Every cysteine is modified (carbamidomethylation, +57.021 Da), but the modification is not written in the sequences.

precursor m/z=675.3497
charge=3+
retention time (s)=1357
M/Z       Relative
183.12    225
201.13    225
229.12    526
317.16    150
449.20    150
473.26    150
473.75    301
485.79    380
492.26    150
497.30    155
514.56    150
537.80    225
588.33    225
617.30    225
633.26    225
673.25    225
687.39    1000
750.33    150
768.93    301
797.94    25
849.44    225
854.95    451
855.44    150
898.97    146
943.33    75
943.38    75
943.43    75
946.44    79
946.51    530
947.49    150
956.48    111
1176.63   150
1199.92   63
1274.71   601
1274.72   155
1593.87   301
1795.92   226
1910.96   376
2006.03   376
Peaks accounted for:
y8 849.44
y9 +P 946.51
y9^2+ 473.75
y10^2+ +K 537.80
y11^2+ +T 588.33
y12 +V 1274.71
y13^2+ +V 687.39
y14^2+ +Y 768.93
y15 +G 1593.87
y16^2+ +D 854.95
y17 +S 1795.92
y18 +D 1910.96
b2 +LD 229.12
b7 750.33
b6-18 633.26
a2 201.13
Top candidate: LDSDGYVVTKPGTTQTSVR, near certain, 99%
Mods: none
Molecular formula: C86H142N24O32
Precursor error: +2.5 ppm
Bonds covered: 11 of 18
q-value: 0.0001
Order not shown by the fragments: G12-R19

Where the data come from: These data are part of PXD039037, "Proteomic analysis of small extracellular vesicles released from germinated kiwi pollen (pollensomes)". Source organism: Actinidia chinensis. Sample conditions: material: extracellular vesicles from pollen; treatment: germinated pollen; medium: germination medium (10% sucrose, boric acid, calcium nitrate). Proteolysis: trypsin. The peptides were measured on TripleTOF 6600.